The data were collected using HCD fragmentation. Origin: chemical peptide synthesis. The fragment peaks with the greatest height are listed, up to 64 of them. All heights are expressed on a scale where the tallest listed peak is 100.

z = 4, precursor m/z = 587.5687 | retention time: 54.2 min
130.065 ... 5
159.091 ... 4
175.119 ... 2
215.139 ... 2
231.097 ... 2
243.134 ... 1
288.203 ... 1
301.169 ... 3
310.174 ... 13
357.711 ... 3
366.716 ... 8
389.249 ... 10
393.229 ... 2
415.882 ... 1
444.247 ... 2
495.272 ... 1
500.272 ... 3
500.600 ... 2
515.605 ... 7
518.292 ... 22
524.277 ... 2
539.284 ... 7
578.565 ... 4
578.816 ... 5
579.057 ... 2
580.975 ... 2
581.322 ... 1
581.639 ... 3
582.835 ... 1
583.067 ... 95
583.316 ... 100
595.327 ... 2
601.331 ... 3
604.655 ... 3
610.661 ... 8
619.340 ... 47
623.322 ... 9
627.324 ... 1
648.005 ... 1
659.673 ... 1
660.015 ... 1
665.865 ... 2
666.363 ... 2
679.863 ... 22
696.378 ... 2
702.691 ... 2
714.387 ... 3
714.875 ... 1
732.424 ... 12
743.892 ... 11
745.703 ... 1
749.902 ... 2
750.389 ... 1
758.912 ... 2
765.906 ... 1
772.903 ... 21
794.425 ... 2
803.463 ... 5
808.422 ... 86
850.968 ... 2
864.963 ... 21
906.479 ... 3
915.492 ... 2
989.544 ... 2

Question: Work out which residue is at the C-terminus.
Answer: The residue is arginine (R).

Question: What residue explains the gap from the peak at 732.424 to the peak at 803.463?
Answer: The spacing comes out at 71.039. That corresponds to alanine (A), residue mass 71.037.

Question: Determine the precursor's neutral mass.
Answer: Neutral mass: 2346.246 Da; formula: (m/z − 1.00728) × 4.

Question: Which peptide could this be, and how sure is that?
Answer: IETLRFAHNYIWALTETLR
Match confidence: 0.99

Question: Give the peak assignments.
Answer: {"159.09": "immonium W", "175.12": "y1", "215.14": "a2", "231.10": "internal-ET", "243.13": "b2", "288.20": "y2", "301.17": "y5-H2O++", "310.17": "y5++", "357.71": "y6-H2O++", "366.72": "y6++", "389.25": "y3", "393.23": "y7-H2O++", "415.88": "b10+++", "495.27": "y8++", "515.61": "b12+++", "518.29": "y4", "539.28": "b13+++", "583.07": "precursor-H2O++++", "583.32": "precursor-NH3++++", "601.33": "y5-H2O", "610.66": "b15+++", "619.34": "y5", "623.32": "b10++", "679.86": "b11++", "732.42": "y6", "750.39": "y12-NH3++", "772.90": "b12++", "803.46": "y7", "808.42": "b13++", "864.96": "b14++", "906.48": "b15-H2O++", "915.49": "b15++", "989.54": "y8"}

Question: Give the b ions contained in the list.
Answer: b2, b10, b11, b12, b13, b14 and b15.

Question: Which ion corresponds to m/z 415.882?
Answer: m/z 415.882 is identified as b10+++, representing the first 10 residues (IETLRFAHNY), charge 3+.